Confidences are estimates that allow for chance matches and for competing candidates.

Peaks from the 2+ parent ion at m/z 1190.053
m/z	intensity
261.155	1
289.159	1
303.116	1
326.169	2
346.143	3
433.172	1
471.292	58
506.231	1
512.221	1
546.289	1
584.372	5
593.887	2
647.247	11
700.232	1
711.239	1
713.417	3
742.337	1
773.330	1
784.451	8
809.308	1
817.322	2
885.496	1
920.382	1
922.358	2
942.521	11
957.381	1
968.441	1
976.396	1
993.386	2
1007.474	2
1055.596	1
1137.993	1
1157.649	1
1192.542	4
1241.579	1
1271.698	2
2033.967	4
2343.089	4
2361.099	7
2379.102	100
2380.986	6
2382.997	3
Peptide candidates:
  VMDWDSTSADDTIGTAEIPLNK (high, 99%)
Modified residues: none | Formula: C101H159N25O39S | Theoretical neutral mass: 2378.0948 Da | Explained intensity: 81% | From protein: Tricalbin-1 (TCB1, Q12466) | Observed mass: 2378.091 Da | Residues the ladder does not order: V1-D3, W4-D5, S6-S8, D11-T12, P19-L20, N21-K22
What each peak is:
precursor	2379.102
y4	471.292
b5	647.247
y9	942.521
y7	784.451
y5	584.372
y19	2033.967
b3	346.143
y6	713.417
b9	993.386
b7-H2O	817.322
y12	1271.698
b8	922.358
y8	885.496
y10	1055.596
y2	261.155

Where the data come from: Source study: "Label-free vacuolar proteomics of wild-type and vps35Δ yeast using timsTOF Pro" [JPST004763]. Derived from Saccharomyces cerevisiae. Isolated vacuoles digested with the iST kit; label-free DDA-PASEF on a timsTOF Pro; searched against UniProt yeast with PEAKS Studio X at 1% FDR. The sample: strain: BY4741; material: isolated vacuoles; genotype: vps35 deletion; time: stationary phase. Digestion: trypsin. The experiment used timsTOF Pro as its mass spectrometer.